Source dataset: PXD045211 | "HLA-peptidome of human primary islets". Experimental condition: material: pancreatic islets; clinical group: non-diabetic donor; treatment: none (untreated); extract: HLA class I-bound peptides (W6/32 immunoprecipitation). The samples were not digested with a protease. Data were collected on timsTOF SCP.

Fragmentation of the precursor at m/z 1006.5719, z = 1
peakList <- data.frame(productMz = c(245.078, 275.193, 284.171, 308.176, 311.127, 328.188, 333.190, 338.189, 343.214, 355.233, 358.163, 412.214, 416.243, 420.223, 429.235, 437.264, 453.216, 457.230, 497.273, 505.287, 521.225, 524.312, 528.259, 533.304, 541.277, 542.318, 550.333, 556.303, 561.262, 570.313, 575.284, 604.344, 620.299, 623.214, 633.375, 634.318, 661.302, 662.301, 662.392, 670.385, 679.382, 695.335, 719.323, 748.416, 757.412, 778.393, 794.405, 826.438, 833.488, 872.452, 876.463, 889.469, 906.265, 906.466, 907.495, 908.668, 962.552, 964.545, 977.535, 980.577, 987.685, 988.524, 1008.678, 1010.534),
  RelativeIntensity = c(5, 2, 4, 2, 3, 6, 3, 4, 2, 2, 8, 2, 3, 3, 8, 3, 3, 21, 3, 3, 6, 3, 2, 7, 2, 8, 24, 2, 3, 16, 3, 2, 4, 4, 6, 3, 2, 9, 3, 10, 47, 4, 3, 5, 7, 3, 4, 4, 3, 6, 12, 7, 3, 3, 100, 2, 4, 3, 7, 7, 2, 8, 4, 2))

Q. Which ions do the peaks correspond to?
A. 437.264: y_3, 550.333: y_4, 679.382: y_5, 794.405: y_6, 907.495: y_7, 328.188: b_3, 457.230: b_4, 570.313: b_5, 889.469: b_7, 533.304: y_4-NH3, 872.452: b_7-NH3, 429.235: a_4, 542.318: a_5, 988.524: parent-H2O, 245.078: DE internal, 358.163: IDE internal, 521.225: DEIY internal

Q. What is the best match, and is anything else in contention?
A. VIDEIYRV (85%); else VLDELYRV (10%)
The I/L forms fit the peaks equally well.

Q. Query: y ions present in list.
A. y3, y4, y5, y6 and y7.

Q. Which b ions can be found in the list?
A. b3, b4, b5 and b7.